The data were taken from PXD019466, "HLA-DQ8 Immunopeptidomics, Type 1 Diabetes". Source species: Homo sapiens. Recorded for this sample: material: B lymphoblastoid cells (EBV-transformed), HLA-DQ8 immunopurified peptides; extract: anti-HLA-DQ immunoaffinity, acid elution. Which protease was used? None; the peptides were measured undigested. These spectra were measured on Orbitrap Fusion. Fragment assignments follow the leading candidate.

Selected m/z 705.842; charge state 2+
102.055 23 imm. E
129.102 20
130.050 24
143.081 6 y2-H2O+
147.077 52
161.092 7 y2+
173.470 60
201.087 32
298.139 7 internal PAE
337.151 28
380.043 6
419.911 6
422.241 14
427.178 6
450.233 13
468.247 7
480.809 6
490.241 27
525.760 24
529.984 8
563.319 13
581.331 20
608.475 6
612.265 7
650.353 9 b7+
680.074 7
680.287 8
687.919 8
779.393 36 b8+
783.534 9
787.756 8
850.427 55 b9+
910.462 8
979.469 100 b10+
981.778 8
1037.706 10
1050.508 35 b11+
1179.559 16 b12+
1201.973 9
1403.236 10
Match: LPAEPAAEAEAEAAA
ID confidence: 99%
Modified residues: none
Elemental formula: C60H95N15O24
From protein: E3 ubiquitin-protein ligase RNF19B (RNF19B, Q6ZMZ0)
Protein positions: 80-94
Species: Homo sapiens